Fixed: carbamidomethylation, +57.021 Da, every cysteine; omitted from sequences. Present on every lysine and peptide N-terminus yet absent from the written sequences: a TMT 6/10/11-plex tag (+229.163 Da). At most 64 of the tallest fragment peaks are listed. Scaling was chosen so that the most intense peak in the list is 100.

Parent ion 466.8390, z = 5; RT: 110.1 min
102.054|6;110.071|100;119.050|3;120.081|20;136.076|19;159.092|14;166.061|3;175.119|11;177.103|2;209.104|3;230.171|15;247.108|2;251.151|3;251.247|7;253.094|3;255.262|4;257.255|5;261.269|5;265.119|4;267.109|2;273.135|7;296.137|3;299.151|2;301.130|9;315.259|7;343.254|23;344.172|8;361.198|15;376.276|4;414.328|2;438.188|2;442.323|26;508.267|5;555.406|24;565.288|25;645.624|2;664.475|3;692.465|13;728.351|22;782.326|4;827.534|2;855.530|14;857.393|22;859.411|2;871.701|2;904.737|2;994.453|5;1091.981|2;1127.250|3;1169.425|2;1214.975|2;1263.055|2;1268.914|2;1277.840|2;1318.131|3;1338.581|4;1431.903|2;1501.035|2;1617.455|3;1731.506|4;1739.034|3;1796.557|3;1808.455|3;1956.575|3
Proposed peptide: IVIHYHDASAHEYGFWR (99%)
Modified residues: only the fixed ones | Formula: C107[13C]4H153N28[15N]O27 | Mass error: -0.4 ppm | Matched intensity: 82% | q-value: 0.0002
Fragment annotation: 110.07 (immonium H); 442.32 (b2+); 565.29 (y4+); 555.41 (b3+); 343.25 (b1+); 857.39 (y6+); 728.35 (y5+); 120.08 (immonium F); 136.08 (immonium Y); 361.20 (y2+); 230.17 (cleaved tag); 159.09 (immonium W); 855.53 (b5+); 692.47 (b4+); 175.12 (y1+); 301.13 (int(HY)); 344.17 (y2-NH3+); 315.26 (a1+); 273.14 (int(HY-CO)); 102.05 (immonium E); 508.27 (y3+); 994.45 (y7+); 1338.58 (y11+); 296.14 (int(SAH)); 664.48 (a4+); 251.15 (int(IH)); 253.09 (int(HD)); 209.10 (int(AH)); 267.11 (int(HE)); 827.53 (a5+); 414.33 (a2+); 438.19 (int(HYH))

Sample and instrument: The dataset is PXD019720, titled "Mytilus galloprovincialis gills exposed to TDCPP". organism=Mytilus galloprovincialis. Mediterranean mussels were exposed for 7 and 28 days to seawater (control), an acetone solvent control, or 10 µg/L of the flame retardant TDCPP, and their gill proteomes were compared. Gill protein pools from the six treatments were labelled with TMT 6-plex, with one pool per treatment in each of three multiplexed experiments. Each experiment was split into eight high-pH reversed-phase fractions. Recorded for this sample: run type: fraction series; material: gills; mixed conditions: control, solvent control (acetone) and TDCPP 10 µg/L at 7 and 28 days; extract: high pH reversed-phase peptide fraction; fraction: fraction 7. enzyme=trypsin. What were the spectra measured on? LTQ Orbitrap Elite.